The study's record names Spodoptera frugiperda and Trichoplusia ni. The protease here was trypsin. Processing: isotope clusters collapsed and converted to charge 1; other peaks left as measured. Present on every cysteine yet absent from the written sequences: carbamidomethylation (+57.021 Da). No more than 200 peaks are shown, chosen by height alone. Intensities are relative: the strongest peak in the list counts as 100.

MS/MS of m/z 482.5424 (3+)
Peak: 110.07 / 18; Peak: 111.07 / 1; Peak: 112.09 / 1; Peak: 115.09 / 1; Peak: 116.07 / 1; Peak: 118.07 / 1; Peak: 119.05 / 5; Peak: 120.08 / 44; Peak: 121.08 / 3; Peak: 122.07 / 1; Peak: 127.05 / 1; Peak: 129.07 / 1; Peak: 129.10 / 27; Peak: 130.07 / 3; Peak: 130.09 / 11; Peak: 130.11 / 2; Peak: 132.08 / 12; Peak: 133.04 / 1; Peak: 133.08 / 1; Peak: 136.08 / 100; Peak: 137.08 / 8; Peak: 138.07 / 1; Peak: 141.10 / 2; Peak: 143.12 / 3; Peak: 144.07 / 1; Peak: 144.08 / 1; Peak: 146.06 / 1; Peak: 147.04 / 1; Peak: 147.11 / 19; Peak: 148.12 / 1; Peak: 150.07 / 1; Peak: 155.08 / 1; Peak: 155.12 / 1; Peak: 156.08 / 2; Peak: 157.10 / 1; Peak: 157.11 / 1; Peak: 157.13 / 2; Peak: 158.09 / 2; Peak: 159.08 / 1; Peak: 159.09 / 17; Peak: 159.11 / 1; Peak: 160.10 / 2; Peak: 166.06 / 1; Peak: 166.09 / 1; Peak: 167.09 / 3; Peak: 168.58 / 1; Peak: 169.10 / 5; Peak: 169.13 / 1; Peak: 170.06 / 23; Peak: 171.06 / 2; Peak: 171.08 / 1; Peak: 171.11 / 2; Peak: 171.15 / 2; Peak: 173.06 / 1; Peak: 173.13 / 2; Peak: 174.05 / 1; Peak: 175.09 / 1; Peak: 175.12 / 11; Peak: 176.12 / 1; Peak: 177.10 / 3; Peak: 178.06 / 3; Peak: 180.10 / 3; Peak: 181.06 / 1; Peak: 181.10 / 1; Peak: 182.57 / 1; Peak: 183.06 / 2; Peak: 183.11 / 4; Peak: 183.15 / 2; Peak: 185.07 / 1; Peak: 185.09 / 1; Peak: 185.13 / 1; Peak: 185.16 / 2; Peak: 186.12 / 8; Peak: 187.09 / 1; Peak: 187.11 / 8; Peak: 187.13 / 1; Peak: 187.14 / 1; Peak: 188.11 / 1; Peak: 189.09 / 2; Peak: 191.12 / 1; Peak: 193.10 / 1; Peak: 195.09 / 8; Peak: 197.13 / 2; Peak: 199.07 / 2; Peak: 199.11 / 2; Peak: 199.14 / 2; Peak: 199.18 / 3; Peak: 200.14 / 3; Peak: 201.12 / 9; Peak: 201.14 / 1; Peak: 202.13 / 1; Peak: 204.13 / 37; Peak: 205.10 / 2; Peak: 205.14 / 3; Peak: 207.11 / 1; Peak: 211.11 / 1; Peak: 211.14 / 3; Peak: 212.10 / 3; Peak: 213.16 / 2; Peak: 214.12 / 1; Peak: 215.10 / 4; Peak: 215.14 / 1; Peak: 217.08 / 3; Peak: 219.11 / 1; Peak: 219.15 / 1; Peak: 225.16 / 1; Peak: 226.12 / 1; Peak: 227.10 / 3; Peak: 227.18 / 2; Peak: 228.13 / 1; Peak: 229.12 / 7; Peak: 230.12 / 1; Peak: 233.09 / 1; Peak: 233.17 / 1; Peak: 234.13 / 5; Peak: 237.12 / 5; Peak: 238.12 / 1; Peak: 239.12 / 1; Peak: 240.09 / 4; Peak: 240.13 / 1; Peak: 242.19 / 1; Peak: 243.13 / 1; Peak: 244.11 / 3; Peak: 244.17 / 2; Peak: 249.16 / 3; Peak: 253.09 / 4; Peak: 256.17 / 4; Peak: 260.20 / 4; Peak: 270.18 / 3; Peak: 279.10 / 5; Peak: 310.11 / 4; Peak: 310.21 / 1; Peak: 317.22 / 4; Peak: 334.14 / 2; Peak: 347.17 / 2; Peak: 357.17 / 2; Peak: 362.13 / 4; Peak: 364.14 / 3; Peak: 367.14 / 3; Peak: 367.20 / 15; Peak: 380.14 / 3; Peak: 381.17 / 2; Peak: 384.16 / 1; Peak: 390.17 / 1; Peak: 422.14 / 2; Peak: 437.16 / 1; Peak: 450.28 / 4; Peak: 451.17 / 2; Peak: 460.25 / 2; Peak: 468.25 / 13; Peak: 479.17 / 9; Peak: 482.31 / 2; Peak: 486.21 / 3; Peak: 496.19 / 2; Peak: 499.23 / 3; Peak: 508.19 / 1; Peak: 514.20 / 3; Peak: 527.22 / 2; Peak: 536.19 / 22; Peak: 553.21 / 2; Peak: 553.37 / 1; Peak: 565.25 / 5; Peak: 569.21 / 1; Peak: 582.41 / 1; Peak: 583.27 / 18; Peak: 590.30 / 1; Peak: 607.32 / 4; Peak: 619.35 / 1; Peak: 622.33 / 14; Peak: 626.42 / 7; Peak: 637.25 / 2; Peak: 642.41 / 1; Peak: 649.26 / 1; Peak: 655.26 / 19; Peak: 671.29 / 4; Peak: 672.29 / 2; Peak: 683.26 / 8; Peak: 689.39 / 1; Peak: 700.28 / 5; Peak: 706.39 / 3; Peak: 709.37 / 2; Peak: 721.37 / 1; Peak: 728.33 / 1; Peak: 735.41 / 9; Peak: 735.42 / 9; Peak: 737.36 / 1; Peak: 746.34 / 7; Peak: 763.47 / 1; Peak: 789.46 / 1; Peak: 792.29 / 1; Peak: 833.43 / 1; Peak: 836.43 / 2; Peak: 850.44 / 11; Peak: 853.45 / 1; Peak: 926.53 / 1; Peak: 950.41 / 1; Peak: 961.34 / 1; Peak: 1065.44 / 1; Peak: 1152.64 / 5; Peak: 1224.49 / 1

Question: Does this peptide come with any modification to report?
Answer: No, none to report.

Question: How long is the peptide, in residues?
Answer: It has 12 residues.

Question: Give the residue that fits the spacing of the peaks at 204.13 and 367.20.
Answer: The gap amounts to 163.07; the matching residue is tyrosine (Y) at residue mass 163.06.

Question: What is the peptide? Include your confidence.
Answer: WGHDGFYDTYGK - 99%

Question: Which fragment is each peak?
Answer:
ion	m/z
immonium Y	136.08
immonium F	120.08
y(2)	204.13
y(1)-18	129.10
y(1)	147.11
y(5)	583.27
immonium H	110.07
immonium W	159.09
y(3)	367.20
y(4)	468.25
y(1)-17	130.09
GH internal	195.09
y(2)-18	186.12
y(2)-17	187.11
immonium Y iso1	137.08
y(6)	746.34
b(6)	700.28
YD internal	279.10
GHD internal	310.11
YDT-18 internal	362.13
HD internal	253.09
immonium F iso1	121.08
GH-28 internal	167.09
y(2) iso1	205.14
GF-28 internal	177.10
YDT internal	380.14
DT internal	217.08
GHDG internal	367.14
a(6)	672.29
b(5)	553.21
b(4)	496.19
DT-28 internal	189.09
DT-18 internal	199.07
immonium W iso1	160.10
b(3)	381.17
GF internal	205.10
y(1)-18 iso1	130.11
y(1) iso1	148.12
y(6)-18	728.33
DTYG internal	437.16
immonium H iso1	111.07
DG internal	173.06
y(2)-17 iso1	188.11
y(2)-18 iso1	187.13

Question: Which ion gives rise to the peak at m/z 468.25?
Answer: The peak at m/z 468.25 belongs to y(4), i.e. the last 4 residues (TYGK), charge 1+.

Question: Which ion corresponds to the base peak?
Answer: The ion immonium Y gives the peak at m/z 136.08; it corresponds to the immonium ion of tyrosine.

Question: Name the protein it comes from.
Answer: Pre-mRNA-splicing factor CWC22 homolog (LOC118273248, A0A9R0EN34, Spodoptera frugiperda), residues 691 to 702 (other genes whose proteins hold it: 2).